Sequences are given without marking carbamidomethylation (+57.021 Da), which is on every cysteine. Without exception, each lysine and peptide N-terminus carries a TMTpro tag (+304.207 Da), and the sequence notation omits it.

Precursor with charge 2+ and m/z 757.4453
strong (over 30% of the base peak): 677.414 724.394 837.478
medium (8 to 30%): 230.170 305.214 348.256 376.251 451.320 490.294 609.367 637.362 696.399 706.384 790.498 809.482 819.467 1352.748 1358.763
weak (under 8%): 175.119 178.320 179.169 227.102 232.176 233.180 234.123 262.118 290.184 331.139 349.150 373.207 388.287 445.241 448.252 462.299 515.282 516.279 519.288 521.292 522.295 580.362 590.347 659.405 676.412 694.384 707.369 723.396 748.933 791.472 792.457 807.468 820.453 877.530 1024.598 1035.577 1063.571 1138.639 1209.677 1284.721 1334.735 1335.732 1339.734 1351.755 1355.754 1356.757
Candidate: ANFSLPEK
Probability: 0.99
Modifications: only the fixed ones; Bond coverage: 7 of 7; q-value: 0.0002; Protein match: Heterogeneous nuclear ribonucleoprotein U-like protein 2 (HNRNPUL2, Q1KMD3); Residues: 594-601; Taxon: Homo sapiens; Residues whose order the peaks leave open: none
Matched peaks:
227.102 internal PE
234.123 internal NF-CO
262.118 internal NF
305.214 cleaved tag
331.139 internal NFS-H2O
348.256 a1
349.150 internal NFS
376.251 b1
445.241 internal FSLP
451.320 y1
462.299 a2
490.294 b2
580.362 y2
609.367 a3
637.362 b3
659.405 y3-H2O
677.414 y3
696.399 a4
706.384 b4-H2O
707.369 b4-NH3
724.394 b4
748.933 prec-NH3^2
790.498 y4
809.482 a5
819.467 b5-H2O
820.453 b5-NH3
837.478 b5
877.530 y5
1024.598 y6
1035.577 a7
1063.571 b7
1138.639 y7

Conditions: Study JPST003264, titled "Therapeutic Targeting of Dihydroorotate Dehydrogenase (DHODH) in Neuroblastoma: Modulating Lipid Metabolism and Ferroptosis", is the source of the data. Sampled organism(s): Homo sapiens. The sample: strain: SK-N-BE(2)C; material: cells; medium: DMEM with 10% fetal bovine serum; mixed conditions: Regorafenib vs DMSO vehicle, DHODH shRNA knockdown vs LacZ control; fraction: fraction 7. The digest was prepared with trypsin. Instrument = Orbitrap Fusion Lumos; fragmentation = HCD.